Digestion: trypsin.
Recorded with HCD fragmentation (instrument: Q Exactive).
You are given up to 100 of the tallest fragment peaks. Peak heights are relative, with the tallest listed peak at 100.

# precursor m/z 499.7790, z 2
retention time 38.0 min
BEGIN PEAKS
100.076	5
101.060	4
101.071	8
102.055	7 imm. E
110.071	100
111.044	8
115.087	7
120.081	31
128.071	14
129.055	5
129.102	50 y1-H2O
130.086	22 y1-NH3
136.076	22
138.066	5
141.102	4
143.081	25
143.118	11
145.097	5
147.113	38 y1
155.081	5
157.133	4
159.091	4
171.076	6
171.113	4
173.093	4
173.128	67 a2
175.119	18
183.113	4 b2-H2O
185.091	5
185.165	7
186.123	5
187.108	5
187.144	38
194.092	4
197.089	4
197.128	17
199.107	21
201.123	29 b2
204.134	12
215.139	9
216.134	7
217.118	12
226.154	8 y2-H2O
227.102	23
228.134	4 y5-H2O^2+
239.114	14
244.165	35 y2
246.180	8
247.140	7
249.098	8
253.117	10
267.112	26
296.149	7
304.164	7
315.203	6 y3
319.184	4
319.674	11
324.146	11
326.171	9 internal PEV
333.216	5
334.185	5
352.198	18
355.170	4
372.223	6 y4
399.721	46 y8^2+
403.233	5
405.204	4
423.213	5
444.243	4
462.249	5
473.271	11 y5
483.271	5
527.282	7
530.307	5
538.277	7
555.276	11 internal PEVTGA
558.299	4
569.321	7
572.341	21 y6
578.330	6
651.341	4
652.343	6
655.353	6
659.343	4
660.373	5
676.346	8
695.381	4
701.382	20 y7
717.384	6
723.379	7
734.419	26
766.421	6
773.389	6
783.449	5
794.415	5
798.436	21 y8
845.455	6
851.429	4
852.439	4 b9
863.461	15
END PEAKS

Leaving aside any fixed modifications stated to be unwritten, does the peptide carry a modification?
The answer is no.

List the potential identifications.
SLPEVTGAPK
P(correct): 99%